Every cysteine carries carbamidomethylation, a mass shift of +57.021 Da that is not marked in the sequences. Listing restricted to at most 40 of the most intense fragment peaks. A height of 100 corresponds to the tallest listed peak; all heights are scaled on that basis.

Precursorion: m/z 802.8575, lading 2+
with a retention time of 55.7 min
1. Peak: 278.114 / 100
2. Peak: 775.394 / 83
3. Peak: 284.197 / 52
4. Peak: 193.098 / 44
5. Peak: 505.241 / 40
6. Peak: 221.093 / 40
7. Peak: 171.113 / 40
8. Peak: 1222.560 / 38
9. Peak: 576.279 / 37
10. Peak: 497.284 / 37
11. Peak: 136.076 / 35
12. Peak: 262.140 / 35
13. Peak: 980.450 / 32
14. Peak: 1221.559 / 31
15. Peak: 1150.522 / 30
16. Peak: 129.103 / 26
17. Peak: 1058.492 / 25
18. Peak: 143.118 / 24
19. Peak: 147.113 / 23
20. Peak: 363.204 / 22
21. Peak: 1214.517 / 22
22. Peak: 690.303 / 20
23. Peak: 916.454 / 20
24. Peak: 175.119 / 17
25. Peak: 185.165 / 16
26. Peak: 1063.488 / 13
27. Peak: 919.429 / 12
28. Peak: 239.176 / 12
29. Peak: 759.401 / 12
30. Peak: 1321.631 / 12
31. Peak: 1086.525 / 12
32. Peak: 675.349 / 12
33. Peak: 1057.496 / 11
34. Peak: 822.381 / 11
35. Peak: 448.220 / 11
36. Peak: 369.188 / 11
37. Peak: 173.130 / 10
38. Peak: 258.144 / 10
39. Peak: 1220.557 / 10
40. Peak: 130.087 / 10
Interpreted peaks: 147.113 is y1 +K; 262.140 is y2 +D; 448.220 is y3 +W; 505.241 is y4 +G; 576.279 is y5 +A; 675.349 is y6 +V; 822.381 is y7 +M(ox); 980.450 is y9 +GT; 1214.517 is y11 +SM(ox); 221.093 is b2 +GY; 278.114 is b3 +G; 129.103 is y1-18; 130.087 is y1-17; 916.454 is y9-64; 1063.488 is y10-64; 1150.522 is y11-64; 193.098 is a2; 143.118 is internal GL-28; 171.113 is internal GL; 258.144 is internal GLS; 136.076 is immonium Y
Peptide candidates:
#1 GYGLSM(ox)GTM(ox)VAGWDK 99%
Mods: oxidation on M6 and oxidation on M9; Monoisotopic mass: 1603.7011 Da; Intensity explained: 58%; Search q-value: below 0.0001; Protein: proteasome endopeptidase complex (Esi_0028_0142, D8LK43); Protein's organism: Ectocarpus siliculosus; Stretches of unproven order: G1-Y2, S5-M6, G7-T8

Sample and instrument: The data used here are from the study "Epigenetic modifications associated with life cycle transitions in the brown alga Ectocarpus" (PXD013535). The sample was sourced from Ectocarpus siliculosus. Sample details: strain: Ec32; material: histones from isolated nuclei; extract: acid-extracted histones, SDS-PAGE gel band, protease digest. Digestion of the proteins employed trypsin. Instrument and fragmentation method: Q Exactive HF-X, HCD.